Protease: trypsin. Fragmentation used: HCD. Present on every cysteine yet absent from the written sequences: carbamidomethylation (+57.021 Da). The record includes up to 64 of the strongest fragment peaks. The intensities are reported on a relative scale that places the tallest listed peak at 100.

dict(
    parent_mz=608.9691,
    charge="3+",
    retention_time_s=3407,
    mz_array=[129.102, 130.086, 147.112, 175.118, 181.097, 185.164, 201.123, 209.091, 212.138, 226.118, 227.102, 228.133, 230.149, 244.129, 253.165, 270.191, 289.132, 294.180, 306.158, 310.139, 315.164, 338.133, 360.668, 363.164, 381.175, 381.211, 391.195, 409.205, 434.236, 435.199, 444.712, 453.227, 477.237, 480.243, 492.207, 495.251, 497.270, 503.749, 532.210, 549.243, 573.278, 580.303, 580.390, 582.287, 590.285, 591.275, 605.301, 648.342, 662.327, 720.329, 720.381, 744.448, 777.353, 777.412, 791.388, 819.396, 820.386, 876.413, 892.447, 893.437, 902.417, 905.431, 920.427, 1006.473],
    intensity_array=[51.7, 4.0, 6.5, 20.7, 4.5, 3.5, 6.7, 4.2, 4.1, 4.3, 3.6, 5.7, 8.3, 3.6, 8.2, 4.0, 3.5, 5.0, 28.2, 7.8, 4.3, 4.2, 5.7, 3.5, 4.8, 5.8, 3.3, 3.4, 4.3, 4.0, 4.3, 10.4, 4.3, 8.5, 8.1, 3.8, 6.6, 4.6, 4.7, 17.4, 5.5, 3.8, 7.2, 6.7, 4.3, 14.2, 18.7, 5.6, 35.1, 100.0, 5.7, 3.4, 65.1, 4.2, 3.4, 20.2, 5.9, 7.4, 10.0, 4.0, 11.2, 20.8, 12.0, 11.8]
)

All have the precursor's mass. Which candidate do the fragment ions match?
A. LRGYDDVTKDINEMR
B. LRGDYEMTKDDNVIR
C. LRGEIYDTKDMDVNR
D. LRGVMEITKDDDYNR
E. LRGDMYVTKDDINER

Final answer: A, LRGYDDVTKDINEMR.

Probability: 99%
Annotated peaks: y1+ (175.118); internal VT (201.123); internal TK-H2O (212.138); internal IN (228.133); internal TK (230.149); internal KD (244.129); b2-NH3+ (253.165); b2+ (270.191); y2-NH3+ (289.132); y2+ (306.158); b6++ (360.668); y3+ (435.199); y7-NH3++ (444.712); y7++ (453.227); y8++ (503.749); y4+ (549.243); b10-H2O++ (573.278); b10++ (582.287); b5+ (605.301); y5+ (662.327); b6+ (720.329); y6+ (777.353); b7+ (819.396)